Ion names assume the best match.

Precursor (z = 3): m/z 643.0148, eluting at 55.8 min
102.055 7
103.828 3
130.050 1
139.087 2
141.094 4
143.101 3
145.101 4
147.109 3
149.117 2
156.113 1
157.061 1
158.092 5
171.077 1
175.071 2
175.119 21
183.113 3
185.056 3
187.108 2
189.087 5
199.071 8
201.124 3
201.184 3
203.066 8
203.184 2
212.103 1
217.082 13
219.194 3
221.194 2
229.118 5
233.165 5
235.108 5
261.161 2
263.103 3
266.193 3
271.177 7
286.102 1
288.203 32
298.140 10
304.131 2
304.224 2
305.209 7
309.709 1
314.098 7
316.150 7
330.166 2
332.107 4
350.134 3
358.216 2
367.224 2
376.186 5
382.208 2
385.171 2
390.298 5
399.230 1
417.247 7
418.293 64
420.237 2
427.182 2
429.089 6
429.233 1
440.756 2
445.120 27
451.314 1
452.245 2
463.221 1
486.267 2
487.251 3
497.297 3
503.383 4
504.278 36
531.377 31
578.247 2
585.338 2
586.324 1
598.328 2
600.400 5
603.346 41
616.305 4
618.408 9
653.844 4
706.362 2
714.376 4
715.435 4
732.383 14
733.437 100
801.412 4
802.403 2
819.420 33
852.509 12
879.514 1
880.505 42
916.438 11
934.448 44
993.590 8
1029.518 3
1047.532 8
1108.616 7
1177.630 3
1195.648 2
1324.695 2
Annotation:
175.119	y1 +R
288.203	y2 +L
417.247	y3 +E
504.278	y4 +S
603.346	y5 +V
732.383	y6 +E
819.420	y7 +S
934.448	y8 +D
1047.532	y9 +L
418.293	b1 +(+304.21)-L
531.377	b2 +L
618.408	b3 +S
733.437	b4 +D
880.505	b5 +F
993.590	b6 +L
1108.616	b7 +D
1195.648	b8 +S
1324.695	b9 +E
158.092	y1-NH3
271.177	y2-NH3
399.230	y3-H2O
486.267	y4-H2O
487.251	y4-NH3
585.338	y5-H2O
586.324	y5-NH3
714.376	y6-H2O
801.412	y7-H2O
802.403	y7-NH3
916.438	y8-H2O
1029.518	y9-H2O
600.400	b3-H2O
715.435	b4-H2O
1177.630	b8-H2O
390.298	a1
503.383	a2
852.509	a5
175.071	int. SD-CO
183.113	int. LS-H2O
185.056	int. SD-H2O
187.108	int. VS
189.087	int. SE-CO
199.071	int. SE-H2O
201.124	int. LS
203.066	int. SD
217.082	int. SE
229.118	int. LD
233.165	int. FL-CO
235.108	int. DF-CO
261.161	int. FL
263.103	int. DF
298.140	int. LSD-H2O
314.098	int. DSE-H2O
316.150	int. LSD
330.166	int. SEL
332.107	int. DSE
350.134	int. SDF
376.186	int. DFL
429.233	int. VSEL
463.221	int. LSDF
102.055	imm(E)
305.209	cleaved tag
Sequences that fit: {"(+304.21)-LLSDFLDSEVSELR": "high, 99%"}
Monoisotopic mass: 1926.0253 Da
Explained intensity: 86%
Cleavages seen: 13 of 13
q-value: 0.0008

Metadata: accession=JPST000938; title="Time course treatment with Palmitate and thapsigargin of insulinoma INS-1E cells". Organism(s): Rattus rattus. Sample details: material: INS-1E insulinoma cells; strain: INS-1E. Proteins were cut into peptides with trypsin. MS2 spectra: HCD, acquired on LTQ Orbitrap Velos.